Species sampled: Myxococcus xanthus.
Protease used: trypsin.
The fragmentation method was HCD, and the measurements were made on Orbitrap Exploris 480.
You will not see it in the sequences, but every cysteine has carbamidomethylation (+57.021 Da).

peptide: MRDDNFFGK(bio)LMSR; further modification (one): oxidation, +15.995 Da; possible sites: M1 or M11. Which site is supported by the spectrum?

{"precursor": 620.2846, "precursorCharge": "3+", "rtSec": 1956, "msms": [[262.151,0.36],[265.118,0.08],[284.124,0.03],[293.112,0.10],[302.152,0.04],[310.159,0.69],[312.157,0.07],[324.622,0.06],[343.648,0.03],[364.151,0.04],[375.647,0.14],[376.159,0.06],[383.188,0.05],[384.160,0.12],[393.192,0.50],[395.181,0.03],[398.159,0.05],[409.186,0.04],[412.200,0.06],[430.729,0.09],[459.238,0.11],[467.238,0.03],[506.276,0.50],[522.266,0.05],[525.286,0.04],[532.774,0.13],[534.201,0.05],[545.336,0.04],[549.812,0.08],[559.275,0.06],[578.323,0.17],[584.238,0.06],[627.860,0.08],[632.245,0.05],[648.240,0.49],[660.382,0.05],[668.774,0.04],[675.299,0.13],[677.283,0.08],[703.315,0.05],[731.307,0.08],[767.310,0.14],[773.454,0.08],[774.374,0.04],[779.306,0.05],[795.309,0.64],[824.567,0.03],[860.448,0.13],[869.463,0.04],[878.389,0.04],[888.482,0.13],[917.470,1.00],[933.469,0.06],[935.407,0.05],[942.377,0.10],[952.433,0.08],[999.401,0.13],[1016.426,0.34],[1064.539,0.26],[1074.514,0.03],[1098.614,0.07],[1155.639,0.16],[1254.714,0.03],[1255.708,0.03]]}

The modification resides on M1; written in full, M(ox)RDDNFFGK(bio)LMSR. y4 at 506.276, b6 at 795.309 and y6 at 917.470 can be matched with the modification on M1, but not with it on M11.

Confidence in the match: probable
Peaks accounted for: 262.151 -> y2, 324.622 -> b5(2+), 393.192 -> y3, 398.159 -> b6(2+), 409.186 -> int. NFF, 412.200 -> int. GK(bio), 430.729 -> y5(2+), 459.238 -> y6(2+), 506.276 -> y4, 525.286 -> int. GK(bio)L, 532.774 -> y7(2+), 534.201 -> b4, 648.240 -> b5, 668.774 -> b9-17(2+), 677.283 -> b9(2+), 731.307 -> b6-64, 767.310 -> a6, 795.309 -> b6, 860.448 -> y5, 917.470 -> y6, 935.407 -> b8-64, 942.377 -> b7, 999.401 -> b8, 1064.539 -> y7